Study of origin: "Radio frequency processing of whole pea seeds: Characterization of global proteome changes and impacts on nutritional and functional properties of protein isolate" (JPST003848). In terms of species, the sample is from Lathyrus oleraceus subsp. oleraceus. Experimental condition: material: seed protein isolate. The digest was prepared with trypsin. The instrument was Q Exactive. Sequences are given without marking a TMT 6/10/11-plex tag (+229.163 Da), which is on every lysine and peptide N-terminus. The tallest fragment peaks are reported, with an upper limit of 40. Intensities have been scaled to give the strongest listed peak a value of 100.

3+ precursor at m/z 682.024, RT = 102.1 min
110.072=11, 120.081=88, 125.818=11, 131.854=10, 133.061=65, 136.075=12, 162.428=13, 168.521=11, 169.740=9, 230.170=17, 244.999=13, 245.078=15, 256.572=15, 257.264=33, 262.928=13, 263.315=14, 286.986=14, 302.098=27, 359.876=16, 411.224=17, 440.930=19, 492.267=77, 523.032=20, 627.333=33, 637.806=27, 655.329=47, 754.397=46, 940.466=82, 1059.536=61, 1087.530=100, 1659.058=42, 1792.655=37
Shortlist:
1. FDYVEGFVIVDEGLVN 90%
Formula: C93[13C]4H143N18[15N]O29
Calculated mass: 2043.0404 Da
Share of listed intensity explained: 66%
Bonds covered: 6 of 15
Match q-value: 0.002
Order not shown by the fragments: F1-D2, E5-G6, V8-V15
Labelled peaks: 120.08 [Imm-F], 133.06 [y1], 136.08 [Imm-Y], 230.17 [whole tag], 245.08 [internal DE], 302.10 [internal DEG], 492.27 [b2], 627.33 [a3], 655.33 [b3], 754.40 [b4], 940.47 [b6], 1059.54 [a7], 1087.53 [b7]